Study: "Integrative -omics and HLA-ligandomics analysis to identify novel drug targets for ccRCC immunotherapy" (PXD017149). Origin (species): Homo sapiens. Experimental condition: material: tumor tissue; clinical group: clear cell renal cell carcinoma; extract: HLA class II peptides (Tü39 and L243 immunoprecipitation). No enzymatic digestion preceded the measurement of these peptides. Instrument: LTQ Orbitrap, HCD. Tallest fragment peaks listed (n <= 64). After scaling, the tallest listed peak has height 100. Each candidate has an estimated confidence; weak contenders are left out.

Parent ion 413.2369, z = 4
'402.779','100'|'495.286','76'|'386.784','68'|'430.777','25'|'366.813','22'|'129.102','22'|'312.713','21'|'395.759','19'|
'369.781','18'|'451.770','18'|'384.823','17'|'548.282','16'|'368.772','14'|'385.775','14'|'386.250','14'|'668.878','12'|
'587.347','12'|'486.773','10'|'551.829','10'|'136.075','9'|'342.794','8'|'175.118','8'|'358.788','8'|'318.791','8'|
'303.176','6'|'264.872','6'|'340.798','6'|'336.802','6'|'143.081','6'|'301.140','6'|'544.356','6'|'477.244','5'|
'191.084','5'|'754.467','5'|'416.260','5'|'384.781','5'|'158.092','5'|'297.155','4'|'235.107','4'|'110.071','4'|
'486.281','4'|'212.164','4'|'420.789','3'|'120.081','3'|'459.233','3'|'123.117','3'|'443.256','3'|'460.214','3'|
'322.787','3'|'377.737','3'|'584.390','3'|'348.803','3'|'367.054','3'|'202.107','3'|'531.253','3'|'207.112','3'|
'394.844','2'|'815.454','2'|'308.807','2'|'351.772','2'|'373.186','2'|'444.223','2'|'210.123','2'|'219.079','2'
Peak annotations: {"175.118": "y1 +R", "303.176": "y3 +GA", "416.260": "y4 +I", "544.356": "y5 +K", "386.250": "y7(2+) +AR", "451.770": "y8(2+) +M", "495.286": "y9(2+) +S", "551.829": "y10(2+) +I", "587.347": "y11(2+) +A", "668.878": "y12(2+) +Y", "477.244": "b4", "548.282": "b5 +A", "754.467": "y7-NH3", "377.737": "y7-NH3(2+)", "443.256": "y8-NH3(2+)", "486.281": "y9-H2O(2+)", "486.773": "y9-NH3(2+)", "297.155": "b3-NH3", "459.233": "b4-H2O", "460.214": "b4-NH3", "531.253": "b5-NH3", "158.092": "a2", "136.075": "Y immonium"}
Peptide matches:
- NAKYAISMARKIGAR (prob. 99%)
Formula: C71H124N24O19S | Intensity explained: 34% | Bond coverage: 10 of 14 | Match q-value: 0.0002 | Protein: Plastin-2 (LCP1, P13796) | Location: 582-596 | Taxon: Homo sapiens